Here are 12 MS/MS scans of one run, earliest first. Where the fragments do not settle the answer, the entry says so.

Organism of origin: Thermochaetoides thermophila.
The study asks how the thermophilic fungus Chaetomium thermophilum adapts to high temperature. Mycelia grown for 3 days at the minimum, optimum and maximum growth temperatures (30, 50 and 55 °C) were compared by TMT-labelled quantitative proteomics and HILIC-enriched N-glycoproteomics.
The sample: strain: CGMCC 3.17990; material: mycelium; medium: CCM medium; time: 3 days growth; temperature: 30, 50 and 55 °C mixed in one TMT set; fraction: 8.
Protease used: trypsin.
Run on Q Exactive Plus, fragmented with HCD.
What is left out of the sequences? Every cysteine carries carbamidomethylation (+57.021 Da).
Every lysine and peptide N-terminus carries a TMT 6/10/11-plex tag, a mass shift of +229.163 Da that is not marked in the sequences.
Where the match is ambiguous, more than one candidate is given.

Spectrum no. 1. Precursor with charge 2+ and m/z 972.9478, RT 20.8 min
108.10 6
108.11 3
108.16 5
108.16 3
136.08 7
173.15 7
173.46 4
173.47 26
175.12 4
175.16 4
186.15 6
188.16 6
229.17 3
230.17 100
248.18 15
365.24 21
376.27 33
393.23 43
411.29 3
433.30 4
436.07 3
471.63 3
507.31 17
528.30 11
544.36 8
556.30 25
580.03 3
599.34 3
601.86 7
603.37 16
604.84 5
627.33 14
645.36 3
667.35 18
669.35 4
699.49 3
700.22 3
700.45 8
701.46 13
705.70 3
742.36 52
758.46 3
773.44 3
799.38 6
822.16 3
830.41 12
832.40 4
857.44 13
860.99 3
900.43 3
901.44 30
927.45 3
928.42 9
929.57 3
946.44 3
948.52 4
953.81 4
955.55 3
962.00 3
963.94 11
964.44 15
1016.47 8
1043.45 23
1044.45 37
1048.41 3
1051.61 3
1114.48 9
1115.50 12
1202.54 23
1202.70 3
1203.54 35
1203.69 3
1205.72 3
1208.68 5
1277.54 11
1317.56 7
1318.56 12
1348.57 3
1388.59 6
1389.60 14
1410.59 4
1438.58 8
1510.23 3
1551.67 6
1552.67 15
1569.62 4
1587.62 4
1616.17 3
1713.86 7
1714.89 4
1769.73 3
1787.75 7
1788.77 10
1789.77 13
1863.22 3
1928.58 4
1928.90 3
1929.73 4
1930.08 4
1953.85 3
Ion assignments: Imm-Y 136.08 | intact tag 230.17 | a1+ 365.24 | y1+ 376.27 | b1+ 393.23 | y2+ 507.31 | a2+ 528.30 | b2+ 556.30 | a3+ 599.34 | b3+ 627.33 | y3+ 667.35 | b4+ 742.36 | b5+ 799.38 | y4+ 830.41 | a6+ 900.43 | y5+ 901.44 | b6+ 928.42 | prec-NH3++ 963.94 | prec-NH3++ iso1 964.44 | y6+ 1016.47 | b7+ 1043.45 | b7+ iso1 1044.45 | b8+ 1114.48 | b8+ iso1 1115.50 | y8+ 1202.54 | y8+ iso1 1203.54 | b9+ 1277.54 | y9+ 1317.56 | y9+ iso1 1318.56 | y10+ 1388.59 | y10+ iso1 1389.60 | y11+ 1551.67 | y11+ iso1 1552.67
Candidate: YYADGEDAYCMK isolated at M+1 (prob. 99%)
Taxon: Chaetomium thermophilum; Precursor neutral mass: 1943.881 Da (M+1 peak)

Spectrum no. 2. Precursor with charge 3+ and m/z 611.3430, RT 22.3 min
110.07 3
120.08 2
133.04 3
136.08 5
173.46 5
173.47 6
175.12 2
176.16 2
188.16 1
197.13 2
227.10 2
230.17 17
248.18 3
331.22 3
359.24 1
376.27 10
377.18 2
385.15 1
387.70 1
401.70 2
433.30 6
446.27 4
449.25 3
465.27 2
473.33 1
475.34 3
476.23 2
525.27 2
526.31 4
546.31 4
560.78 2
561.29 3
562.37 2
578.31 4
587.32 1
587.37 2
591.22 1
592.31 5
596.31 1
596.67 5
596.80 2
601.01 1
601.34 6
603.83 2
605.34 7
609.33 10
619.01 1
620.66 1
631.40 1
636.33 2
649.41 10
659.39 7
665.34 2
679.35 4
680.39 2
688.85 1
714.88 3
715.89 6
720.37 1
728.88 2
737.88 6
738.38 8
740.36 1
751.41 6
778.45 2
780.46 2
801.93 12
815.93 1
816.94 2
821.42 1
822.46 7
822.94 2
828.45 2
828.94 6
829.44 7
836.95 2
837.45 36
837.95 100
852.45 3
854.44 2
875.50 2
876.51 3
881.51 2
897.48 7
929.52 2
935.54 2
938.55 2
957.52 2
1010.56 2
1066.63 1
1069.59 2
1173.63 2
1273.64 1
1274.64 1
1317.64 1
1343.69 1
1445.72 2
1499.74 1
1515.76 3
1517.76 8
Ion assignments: Imm-Y 136.08 | intact tag 230.17 | b1+ 331.22 | y1+ 376.27 | y6++ 449.25 | y2+ 475.34 | b4+ 546.31 | y3+ 562.37 | y8-H2O++ 578.31 | y8++ 587.32 | prec-H2O+++ 605.34 | y4-H2O+ 631.40 | y4+ 649.41 | b5+ 659.39 | y11++ 715.89 | y12++ 751.41 | b6+ 822.46 | y6+ 897.48 | b7+ 935.54 | y7+ 1010.56 | y8+ 1173.63
Candidate: TASGIYLPESSVK with a sodium ion in place of a proton (+21.982 Da); the site is not settled (prob. 90%)
Taxon: Chaetomium thermophilum; Precursor neutral mass: 1831.007 Da

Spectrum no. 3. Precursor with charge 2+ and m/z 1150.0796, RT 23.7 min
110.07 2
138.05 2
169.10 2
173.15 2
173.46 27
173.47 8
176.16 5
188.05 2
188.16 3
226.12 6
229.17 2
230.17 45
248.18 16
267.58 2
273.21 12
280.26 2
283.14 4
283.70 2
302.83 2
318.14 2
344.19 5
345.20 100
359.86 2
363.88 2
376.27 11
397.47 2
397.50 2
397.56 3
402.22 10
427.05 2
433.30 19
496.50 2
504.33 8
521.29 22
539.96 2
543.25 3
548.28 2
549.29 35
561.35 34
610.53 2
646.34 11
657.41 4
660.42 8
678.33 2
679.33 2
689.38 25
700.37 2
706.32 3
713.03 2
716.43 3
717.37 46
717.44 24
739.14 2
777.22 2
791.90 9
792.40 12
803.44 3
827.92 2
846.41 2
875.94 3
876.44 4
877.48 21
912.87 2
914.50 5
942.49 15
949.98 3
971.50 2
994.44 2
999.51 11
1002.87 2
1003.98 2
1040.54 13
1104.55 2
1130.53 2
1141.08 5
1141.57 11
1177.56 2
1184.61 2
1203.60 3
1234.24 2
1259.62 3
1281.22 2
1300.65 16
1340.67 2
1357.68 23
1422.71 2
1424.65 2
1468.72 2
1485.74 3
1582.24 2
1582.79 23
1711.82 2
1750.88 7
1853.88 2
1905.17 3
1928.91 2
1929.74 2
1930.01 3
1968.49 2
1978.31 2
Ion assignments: int PA 169.10 | int PQ 226.12 | intact tag 230.17 | int PQG 283.14 | int GPY 318.14 | b1+ 345.20 | y1+ 376.27 | b2+ 402.22 | y2+ 433.30 | y3+ 504.33 | a3+ 521.29 | int PQGPY 543.25 | int PAPQGP 548.28 | b3+ 549.29 | y4+ 561.35 | b4+ 646.34 | y5+ 660.42 | a5+ 689.38 | int PQGPYY 706.32 | b5+ 717.37 | y6+ 717.44 | y13++ 791.90 | y13++ iso1 792.40 | y15++ 875.94 | y15++ iso1 876.44 | y7+ 877.48 | a7+ 914.50 | b7+ 942.49 | b8+ 999.51 | y8+ 1040.54 | prec-H2O++ 1141.08 | prec-NH3++ 1141.57 | y9+ 1203.60 | b10+ 1259.62 | y10+ 1300.65 | y11+ 1357.68 | y12+ 1485.74 | y13+ 1582.79 | y15+ 1750.88
Candidate: N(deam)GFPAPQGPYYCGVGAGK (prob. 99%)
Taxon: Chaetomium thermophilum; Precursor neutral mass: 2298.145 Da

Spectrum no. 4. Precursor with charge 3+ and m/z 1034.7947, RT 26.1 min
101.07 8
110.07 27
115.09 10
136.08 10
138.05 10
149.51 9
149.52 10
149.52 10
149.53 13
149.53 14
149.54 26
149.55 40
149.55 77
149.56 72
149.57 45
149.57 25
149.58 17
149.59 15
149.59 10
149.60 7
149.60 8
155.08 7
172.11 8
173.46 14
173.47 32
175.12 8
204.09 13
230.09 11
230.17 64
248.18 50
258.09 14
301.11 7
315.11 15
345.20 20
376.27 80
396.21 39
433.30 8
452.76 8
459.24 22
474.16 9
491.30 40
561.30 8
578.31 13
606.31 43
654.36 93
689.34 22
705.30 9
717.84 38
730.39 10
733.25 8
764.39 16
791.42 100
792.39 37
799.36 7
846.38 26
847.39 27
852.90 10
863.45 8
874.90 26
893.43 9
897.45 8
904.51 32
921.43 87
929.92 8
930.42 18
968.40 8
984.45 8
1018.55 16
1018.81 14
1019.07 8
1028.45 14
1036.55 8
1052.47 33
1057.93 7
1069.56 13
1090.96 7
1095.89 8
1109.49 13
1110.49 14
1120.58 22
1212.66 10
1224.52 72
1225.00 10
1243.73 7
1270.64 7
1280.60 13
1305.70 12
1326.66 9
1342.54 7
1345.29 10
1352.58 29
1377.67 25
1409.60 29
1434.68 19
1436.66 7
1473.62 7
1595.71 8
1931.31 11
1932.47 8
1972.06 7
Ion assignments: Imm-Q 101.07 | Imm-H 110.07 | Imm-Y 136.08 | int GP 155.08 | int PC-CO 230.09 | intact tag 230.17 | int PC 258.09 | int GDQ 301.11 | int GPC 315.11 | b1+ 345.20 | y1+ 376.27 | y4++ 396.21 | y5++ 452.76 | b2+ 459.24 | int PCSE 474.16 | y2+ 491.30 | a3+ 578.31 | b3+ 606.31 | y3+ 654.36 | y9++ 689.34 | y10++ 717.84 | a4+ 764.39 | y4+ 791.42 | b4+ 792.39 | y12++ 846.38 | y13++ 874.90 | a5+ 893.43 | y5+ 904.51 | b5+ 921.43 | y14-H2O++ 929.92 | y14-NH3++ 930.42 | prec-NH3+++ 1028.45 | b6+ 1052.47 | b7+ 1109.49 | b7+ iso1 1110.49 | y7+ 1120.58 | b8+ 1224.52 | y8+ 1280.60 | b9+ 1352.58 | y9+ 1377.67 | b10+ 1409.60 | y10+ 1434.68
Candidate: DNFWEMGDQGPCGPCSEIHYDK isolated at M+2 (prob. 99%)
Taxon: Chaetomium thermophilum; Precursor neutral mass: 3101.362 Da (M+2 peak)

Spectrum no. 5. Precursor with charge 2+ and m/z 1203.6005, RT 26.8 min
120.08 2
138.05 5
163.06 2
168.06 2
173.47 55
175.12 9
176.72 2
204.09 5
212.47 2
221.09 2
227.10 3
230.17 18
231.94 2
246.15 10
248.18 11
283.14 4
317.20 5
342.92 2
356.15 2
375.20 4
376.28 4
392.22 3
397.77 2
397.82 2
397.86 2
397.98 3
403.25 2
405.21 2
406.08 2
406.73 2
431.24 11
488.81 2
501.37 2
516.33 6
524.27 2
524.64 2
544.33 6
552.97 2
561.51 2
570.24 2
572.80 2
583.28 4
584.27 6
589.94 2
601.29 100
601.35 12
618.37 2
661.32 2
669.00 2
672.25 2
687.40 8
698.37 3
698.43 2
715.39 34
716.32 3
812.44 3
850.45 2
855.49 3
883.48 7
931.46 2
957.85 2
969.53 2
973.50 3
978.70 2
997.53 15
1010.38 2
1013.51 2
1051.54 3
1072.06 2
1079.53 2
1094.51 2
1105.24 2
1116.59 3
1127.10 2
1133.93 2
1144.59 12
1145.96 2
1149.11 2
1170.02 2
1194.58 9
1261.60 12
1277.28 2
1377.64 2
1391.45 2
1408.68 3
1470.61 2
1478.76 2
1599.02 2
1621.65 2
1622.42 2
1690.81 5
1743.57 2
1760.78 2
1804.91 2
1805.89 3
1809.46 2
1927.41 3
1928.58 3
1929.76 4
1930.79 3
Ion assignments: Imm-F 120.08 | y1+ 175.12 | int PE 227.10 | intact tag 230.17 | y2+ 246.15 | int NPA 283.14 | b1+ 317.20 | int PEE 356.15 | y3+ 375.20 | a2+ 403.25 | b2+ 431.24 | a3+ 516.33 | b3+ 544.33 | y5-H2O+ 583.28 | y5-NH3+ 584.27 | y5+ 601.29 | b4+ 601.35 | int PYATID 661.32 | a5+ 687.40 | b5-NH3+ 698.37 | b5+ 715.39 | y6+ 716.32 | b6+ 812.44 | a7+ 855.49 | b7+ 883.48 | a8+ 969.53 | b8+ 997.53 | a9+ 1116.59 | b9+ 1144.59 | prec-NH3++ 1194.58 | y11+ 1261.60 | y12+ 1408.68 | y15+ 1690.81 | b15+ 1804.91
Candidate: SNLGNPANFPYATIDPEEAR isolated at M+1 (prob. 99%)
Taxon: Chaetomium thermophilum; Precursor neutral mass: 2405.186 Da (M+1 peak)

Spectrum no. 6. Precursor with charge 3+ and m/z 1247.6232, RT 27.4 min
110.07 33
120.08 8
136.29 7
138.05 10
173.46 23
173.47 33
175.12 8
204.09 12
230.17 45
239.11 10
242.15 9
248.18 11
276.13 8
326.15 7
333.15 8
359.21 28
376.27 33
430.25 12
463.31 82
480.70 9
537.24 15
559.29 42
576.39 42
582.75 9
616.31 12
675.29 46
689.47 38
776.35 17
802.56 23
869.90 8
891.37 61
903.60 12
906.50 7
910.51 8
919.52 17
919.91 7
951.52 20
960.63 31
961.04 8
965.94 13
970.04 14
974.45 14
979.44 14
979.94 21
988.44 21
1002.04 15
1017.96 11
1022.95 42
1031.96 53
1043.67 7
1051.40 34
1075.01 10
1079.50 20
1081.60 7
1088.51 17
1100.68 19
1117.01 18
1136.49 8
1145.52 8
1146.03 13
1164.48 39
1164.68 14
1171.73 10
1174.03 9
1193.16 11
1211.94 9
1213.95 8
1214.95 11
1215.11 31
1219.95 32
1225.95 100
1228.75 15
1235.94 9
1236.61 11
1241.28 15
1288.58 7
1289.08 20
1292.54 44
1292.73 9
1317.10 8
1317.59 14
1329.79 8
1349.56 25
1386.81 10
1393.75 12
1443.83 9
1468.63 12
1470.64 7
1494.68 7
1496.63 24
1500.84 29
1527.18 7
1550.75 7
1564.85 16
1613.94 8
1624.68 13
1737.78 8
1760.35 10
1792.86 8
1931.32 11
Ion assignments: Imm-H 110.07 | Imm-F 120.08 | intact tag 230.17 | int TH 239.11 | int LQ 242.15 | int FQ 276.13 | int THS 326.15 | int QGF 333.15 | b1+ 359.21 | y1+ 376.27 | b2+ 430.25 | y2+ 463.31 | b3+ 559.29 | y3+ 576.39 | b4+ 616.31 | y4+ 689.47 | b5+ 776.35 | y5+ 802.56 | b6+ 891.37 | y6+ 903.60 | y18-CH4SO++ 919.52 | y18++ 951.52 | y7+ 960.63 | y19-CH4SO++ 970.04 | b15-H2O++ 979.44 | b15-NH3++ 979.94 | b15++ 988.44 | y19++ 1002.04 | b16-H2O++ 1022.95 | b16++ 1031.96 | y8-CH4SO+ 1043.67 | b7+ 1051.40 | b17-H2O++ 1079.50 | b17++ 1088.51 | y9-CH4SO+ 1100.68 | b18++ 1117.01 | a8+ 1136.49 | b19++ 1145.52 | b19++ iso1 1146.03 | b8+ 1164.48 | y9+ 1164.68 | y10-CH4SO+ 1171.73 | b20++ 1174.03 | prec-CH4SO+++ 1225.95 | y11-CH4SO+ 1228.75 | prec-H2O+++ 1241.28 | b23++ 1288.58 | b23++ iso1 1289.08 | b9+ 1292.54 | y11+ 1292.73 | b24++ 1317.10 | b24++ iso1 1317.59 | y12-CH4SO+ 1329.79 | b10+ 1349.56 | y13-CH4SO+ 1386.81 | y14-CH4SO+ 1443.83 | a11+ 1468.63 | b11+ 1496.63 | y15-CH4SO+ 1500.84 | y15+ 1564.85 | y16-CH4SO+ 1613.94 | b12+ 1624.68 | b13+ 1737.78
Candidate: EAEGCDCLQGFQITHSLGGGTGAGM(ox)GTLLISK isolated at M+1 (prob. 99%)
Taxon: Chaetomium thermophilum; Precursor neutral mass: 3739.848 Da (M+1 peak)

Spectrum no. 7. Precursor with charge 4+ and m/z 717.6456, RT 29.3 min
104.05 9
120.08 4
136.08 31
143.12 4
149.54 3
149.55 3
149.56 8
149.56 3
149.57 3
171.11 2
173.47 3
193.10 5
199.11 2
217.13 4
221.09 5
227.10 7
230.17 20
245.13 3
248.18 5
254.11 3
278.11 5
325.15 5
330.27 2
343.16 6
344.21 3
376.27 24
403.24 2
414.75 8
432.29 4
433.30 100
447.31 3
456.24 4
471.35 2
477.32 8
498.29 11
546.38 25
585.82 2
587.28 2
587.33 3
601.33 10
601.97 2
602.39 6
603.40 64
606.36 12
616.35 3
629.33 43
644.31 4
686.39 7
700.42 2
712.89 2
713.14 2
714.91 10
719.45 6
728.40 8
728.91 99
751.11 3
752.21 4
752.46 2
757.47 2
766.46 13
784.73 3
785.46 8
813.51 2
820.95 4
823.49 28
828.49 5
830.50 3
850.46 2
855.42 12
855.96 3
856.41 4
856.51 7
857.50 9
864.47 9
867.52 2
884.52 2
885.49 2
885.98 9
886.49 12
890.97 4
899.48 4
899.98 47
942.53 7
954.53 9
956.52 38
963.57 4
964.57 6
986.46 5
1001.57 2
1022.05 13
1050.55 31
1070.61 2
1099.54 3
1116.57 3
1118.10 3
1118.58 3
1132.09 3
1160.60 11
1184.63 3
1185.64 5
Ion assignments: Imm-M 104.05 | Imm-Y 136.08 | int GL-CO 143.12 | int GL 171.11 | int GY-CO 193.10 | int PE-CO 199.11 | int GY 221.09 | int PE 227.10 | intact tag 230.17 | int GYG 278.11 | int PSSA 343.16 | b2+ 344.21 | y1+ 376.27 | y2+ 433.30 | int PSSAI 456.24 | int LK 471.35 | b4+ 498.29 | y3+ 546.38 | int PSSAIM 587.28 | a5+ 601.33 | int MLK 602.39 | y4+ 603.40 | b5+ 629.33 | prec-NH3++++ 712.89 | prec-NH3++++ iso1 713.14 | b10++ 728.91 | y5+ 766.46 | b12++ 820.95 | y6+ 823.49 | int PEMLK 828.49 | b7+ 855.42 | b13-NH3++ 855.96 | b13++ 864.47 | b14-H2O++ 890.97 | b14++ 899.98 | y7+ 954.53 | b15++ 956.52 | b8+ 986.46 | b16++ 1022.05 | b17++ 1050.55 | b9+ 1099.54 | b18++ 1132.09 | b19++ 1160.60 | y18++ 1184.63
Candidate: GGPGMPEMLKPSSAIMGYGLGK isolated at M+2 (prob. 99%)
Taxon: Chaetomium thermophilum; Precursor neutral mass: 2866.553 Da (M+2 peak)

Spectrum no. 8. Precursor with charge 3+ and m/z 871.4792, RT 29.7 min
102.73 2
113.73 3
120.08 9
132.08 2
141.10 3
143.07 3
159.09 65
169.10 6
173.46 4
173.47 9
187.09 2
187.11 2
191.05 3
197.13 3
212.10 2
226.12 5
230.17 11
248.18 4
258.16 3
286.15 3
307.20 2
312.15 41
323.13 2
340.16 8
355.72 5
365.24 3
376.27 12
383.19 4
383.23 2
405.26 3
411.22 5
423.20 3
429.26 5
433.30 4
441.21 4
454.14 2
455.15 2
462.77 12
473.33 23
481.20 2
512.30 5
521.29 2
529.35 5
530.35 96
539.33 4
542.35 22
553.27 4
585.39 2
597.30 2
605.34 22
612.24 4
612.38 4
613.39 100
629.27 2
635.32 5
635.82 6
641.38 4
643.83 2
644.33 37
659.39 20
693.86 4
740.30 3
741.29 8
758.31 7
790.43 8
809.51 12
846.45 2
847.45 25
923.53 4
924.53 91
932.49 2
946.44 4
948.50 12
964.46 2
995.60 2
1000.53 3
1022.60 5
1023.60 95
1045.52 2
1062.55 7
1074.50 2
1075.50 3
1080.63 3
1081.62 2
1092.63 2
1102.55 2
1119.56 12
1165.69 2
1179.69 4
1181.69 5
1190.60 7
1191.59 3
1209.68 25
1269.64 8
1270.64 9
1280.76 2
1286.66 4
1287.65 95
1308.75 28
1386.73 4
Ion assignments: int AP-CO 141.10 | Imm-W 159.09 | int AP 169.10 | int PV 197.13 | int PAG 226.12 | intact tag 230.17 | int PVD 312.15 | int PAGN 340.16 | y1+ 376.27 | int APVD 383.19 | int PVDV 411.22 | b3+ 429.26 | y2+ 433.30 | int PAGNT 441.21 | y3+ 530.35 | b4+ 542.35 | a5+ 585.39 | b5+ 613.39 | y11-H2O++ 635.32 | y11-NH3++ 635.82 | y4-H2O+ 641.38 | y11++ 644.33 | y4+ 659.39 | y12++ 693.86 | y5+ 790.43 | b7+ 809.51 | y6+ 847.45 | b8+ 924.53 | y7+ 948.50 | a9+ 995.60 | b9+ 1023.60 | y8-NH3+ 1045.52 | y8+ 1062.55 | y9-NH3+ 1102.55 | y9+ 1119.56 | y10+ 1190.60 | y11-H2O+ 1269.64 | y11-NH3+ 1270.64 | y11+ 1287.65 | y12+ 1386.73
Candidate: AGAIAPVDVW(ox)VPAGNTGMEPGK isolated at M+1 (prob. 75%); alternatively AGAIAPVDVWVP(ox)AGNTGMEPGK isolated at M+1 (prob. 15%)
Same sequence; the site is what is uncertain.
Taxon: Chaetomium thermophilum; Precursor neutral mass: 2611.416 Da (M+1 peak)

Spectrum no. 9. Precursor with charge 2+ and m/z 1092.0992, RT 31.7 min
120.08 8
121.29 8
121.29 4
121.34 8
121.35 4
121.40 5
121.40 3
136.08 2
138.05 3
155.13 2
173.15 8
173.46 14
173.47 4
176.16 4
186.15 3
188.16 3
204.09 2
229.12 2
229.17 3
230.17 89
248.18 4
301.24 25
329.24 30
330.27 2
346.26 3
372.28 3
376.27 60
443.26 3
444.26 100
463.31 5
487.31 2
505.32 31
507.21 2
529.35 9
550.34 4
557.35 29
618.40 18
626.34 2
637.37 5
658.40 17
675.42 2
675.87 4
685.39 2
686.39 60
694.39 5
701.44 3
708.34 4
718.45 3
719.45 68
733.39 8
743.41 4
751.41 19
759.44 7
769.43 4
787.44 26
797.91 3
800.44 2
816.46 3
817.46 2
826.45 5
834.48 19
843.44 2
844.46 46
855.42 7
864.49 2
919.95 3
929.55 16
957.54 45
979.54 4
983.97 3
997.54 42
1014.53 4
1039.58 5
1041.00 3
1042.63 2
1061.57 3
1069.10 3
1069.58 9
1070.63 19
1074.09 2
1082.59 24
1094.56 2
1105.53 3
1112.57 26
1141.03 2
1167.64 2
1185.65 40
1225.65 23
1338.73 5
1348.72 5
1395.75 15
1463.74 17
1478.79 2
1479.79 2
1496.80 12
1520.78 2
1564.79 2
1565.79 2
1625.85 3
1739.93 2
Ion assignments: Imm-Y 136.08 | int DL 229.12 | intact tag 230.17 | a1+ 301.24 | b1+ 329.24 | y1+ 376.27 | b2+ 444.26 | y2-H2O+ 487.31 | y2+ 505.32 | int IDYD 507.21 | a3+ 529.35 | b3+ 557.35 | y3+ 618.40 | a4+ 658.40 | b4+ 686.39 | y4-H2O+ 701.44 | y4+ 719.45 | a5+ 759.44 | b5-H2O+ 769.43 | b5+ 787.44 | y5-H2O+ 816.46 | y5-NH3+ 817.46 | b6-H2O+ 826.45 | y5+ 834.48 | b6+ 844.46 | a7+ 929.55 | b7+ 957.54 | y6+ 997.54 | a8+ 1042.63 | b8+ 1070.63 | prec-H2O++ 1082.59 | y7-H2O+ 1094.56 | y7+ 1112.57 | b9-H2O+ 1167.64 | b9+ 1185.65 | y8+ 1225.65 | y9+ 1338.73 | b10+ 1348.72 | y10+ 1395.75 | b11+ 1463.74 | y11-H2O+ 1478.79 | y11-H2O+ iso1 1479.79 | y11+ 1496.80 | b12+ 1564.79 | b12+ iso1 1565.79 | y12+ 1625.85
Candidate: VDLETGIIDYDTLEK isolated at M+1 (prob. 99%)
Taxon: Chaetomium thermophilum; Precursor neutral mass: 2182.184 Da (M+1 peak)

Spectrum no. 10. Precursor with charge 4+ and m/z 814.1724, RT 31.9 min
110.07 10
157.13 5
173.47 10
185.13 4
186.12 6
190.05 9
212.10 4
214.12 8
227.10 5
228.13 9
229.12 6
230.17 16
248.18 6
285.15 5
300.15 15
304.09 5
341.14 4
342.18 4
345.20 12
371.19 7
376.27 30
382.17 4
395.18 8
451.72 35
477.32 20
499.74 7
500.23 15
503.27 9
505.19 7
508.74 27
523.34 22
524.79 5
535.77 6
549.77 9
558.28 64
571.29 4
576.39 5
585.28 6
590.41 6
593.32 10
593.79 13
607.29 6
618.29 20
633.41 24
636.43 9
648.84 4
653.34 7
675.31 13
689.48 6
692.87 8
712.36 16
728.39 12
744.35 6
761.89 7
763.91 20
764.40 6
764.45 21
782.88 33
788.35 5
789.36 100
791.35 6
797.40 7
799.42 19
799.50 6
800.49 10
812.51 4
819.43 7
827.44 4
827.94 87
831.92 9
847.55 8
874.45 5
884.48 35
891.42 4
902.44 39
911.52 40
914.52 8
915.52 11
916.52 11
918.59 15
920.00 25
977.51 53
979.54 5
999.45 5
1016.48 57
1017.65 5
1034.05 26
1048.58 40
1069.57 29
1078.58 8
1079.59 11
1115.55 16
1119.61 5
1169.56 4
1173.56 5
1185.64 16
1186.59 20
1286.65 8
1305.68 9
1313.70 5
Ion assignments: Imm-H 110.07 | int AI-CO 157.13 | int AI 185.13 | int NV-CO 186.12 | int NV 214.12 | int NL 228.13 | int ID 229.12 | intact tag 230.17 | int GNL 285.15 | int AID 300.15 | int NLN 342.18 | b1+ 345.20 | int AIDA 371.19 | y1+ 376.27 | y2+ 477.32 | b3+ 503.27 | y7++ 524.79 | y3+ 576.39 | y8++ 593.32 | b4+ 618.29 | y4+ 633.41 | y9-NH3++ 648.84 | b5+ 675.31 | y10++ 692.87 | y11++ 728.39 | y12++ 763.91 | y5+ 764.45 | b6+ 789.36 | y13++ 799.42 | y14++ 827.94 | a7+ 874.45 | y15++ 884.48 | b7+ 902.44 | y6+ 911.52 | y16++ 920.00 | y17++ 977.51 | b8-NH3+ 999.45 | b8+ 1016.48 | y18++ 1034.05 | y7+ 1048.58 | y19++ 1069.57 | b9+ 1115.55 | b10-NH3+ 1169.56 | y8+ 1185.64 | b10+ 1186.59 | y9+ 1313.70
Candidate: N(deam)GTDGNLNVAIDAIGAAAAQHHFMGVTK isolated at M+1 (prob. 90%)
Taxon: Chaetomium thermophilum; Precursor neutral mass: 3252.660 Da (M+1 peak)

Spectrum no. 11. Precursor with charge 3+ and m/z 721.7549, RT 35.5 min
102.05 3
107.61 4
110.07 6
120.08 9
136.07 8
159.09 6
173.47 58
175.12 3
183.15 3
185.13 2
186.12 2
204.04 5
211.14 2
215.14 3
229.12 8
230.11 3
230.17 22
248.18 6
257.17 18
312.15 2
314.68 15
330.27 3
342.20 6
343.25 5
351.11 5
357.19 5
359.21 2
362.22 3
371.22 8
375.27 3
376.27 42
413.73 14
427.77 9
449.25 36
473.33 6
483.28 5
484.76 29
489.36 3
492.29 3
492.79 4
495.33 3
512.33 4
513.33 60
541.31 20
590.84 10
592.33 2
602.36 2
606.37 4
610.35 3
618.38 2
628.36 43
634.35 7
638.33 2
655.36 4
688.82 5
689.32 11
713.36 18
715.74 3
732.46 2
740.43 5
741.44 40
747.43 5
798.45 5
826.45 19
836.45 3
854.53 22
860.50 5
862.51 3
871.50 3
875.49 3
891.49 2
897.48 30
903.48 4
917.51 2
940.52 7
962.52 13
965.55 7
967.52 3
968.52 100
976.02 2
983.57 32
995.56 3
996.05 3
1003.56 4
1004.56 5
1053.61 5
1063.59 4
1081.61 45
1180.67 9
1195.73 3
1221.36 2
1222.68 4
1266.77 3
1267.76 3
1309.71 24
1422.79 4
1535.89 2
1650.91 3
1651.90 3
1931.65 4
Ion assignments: Imm-E 102.05 | Imm-H 110.07 | int LA 185.13 | int VE 229.12 | intact tag 230.17 | y2++ 257.17 | y3++ 314.68 | int IVE 342.20 | b1+ 343.25 | y4-H2O++ 362.22 | y4++ 371.22 | y1+ 376.27 | y5++ 427.77 | y6-H2O++ 483.28 | y6++ 492.29 | y2-H2O+ 495.33 | y2+ 513.33 | y3-H2O+ 610.35 | y3+ 628.36 | b5+ 713.36 | prec-H2O+++ 715.74 | y4+ 741.44 | a6+ 798.45 | b6+ 826.45 | y5+ 854.53 | b7+ 897.48 | a8+ 940.52 | y6-H2O+ 965.55 | b8+ 968.52 | y6+ 983.57 | a9+ 1053.61 | b9-H2O+ 1063.59 | b9+ 1081.61 | b10+ 1180.67 | y8+ 1195.73 | y9+ 1266.77 | b11+ 1309.71 | b12+ 1422.79 | b13+ 1535.89 | b14+ 1650.91 | b14+ iso1 1651.90
Candidate: LEN(-nh3)GSLAAIVEIIDHK (prob. 35%)
Precursor neutral mass: 2162.243 Da

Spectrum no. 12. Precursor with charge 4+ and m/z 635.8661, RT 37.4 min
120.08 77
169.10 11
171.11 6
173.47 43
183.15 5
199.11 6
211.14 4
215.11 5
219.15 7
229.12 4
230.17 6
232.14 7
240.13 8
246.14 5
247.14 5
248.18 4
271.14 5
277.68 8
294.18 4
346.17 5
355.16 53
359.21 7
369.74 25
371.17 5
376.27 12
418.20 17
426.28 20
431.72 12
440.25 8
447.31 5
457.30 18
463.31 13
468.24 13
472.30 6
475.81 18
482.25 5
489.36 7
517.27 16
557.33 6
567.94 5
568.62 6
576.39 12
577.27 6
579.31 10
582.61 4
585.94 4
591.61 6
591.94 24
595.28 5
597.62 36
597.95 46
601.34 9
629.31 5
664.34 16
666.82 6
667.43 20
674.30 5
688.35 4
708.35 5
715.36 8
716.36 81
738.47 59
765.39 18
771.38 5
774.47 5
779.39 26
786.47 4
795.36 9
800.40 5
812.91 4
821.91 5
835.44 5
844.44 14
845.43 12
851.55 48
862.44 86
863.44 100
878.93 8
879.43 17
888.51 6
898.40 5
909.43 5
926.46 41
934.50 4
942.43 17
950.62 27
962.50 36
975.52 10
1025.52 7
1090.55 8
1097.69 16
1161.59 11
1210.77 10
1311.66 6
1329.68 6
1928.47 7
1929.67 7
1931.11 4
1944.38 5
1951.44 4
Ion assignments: Imm-F 120.08 | y2-NH3+ 215.11 | intact tag 230.17 | y2+ 232.14 | int PAA 240.13 | int PTF 346.17 | int PAAD 355.16 | y4+ 418.20 | y8++ 431.72 | b2+ 457.30 | int PAADI 468.24 | y5+ 517.27 | y6+ 664.34 | b4+ 667.43 | b5+ 738.47 | y7+ 765.39 | y8-H2O+ 844.44 | b6+ 851.55 | y8+ 862.44 | y8+ iso1 863.44 | b7+ 950.62 | y9+ 975.52 | y10+ 1090.55 | b8+ 1097.69 | y11+ 1161.59 | b9+ 1210.77 | y13-H2O+ 1311.66 | y13+ 1329.68
Candidate: NLPIALVFLPAADIPTFVGEGR isolated at M+1 (prob. 99%)
Taxon: Chaetomium thermophilum; Precursor neutral mass: 2539.435 Da (M+1 peak)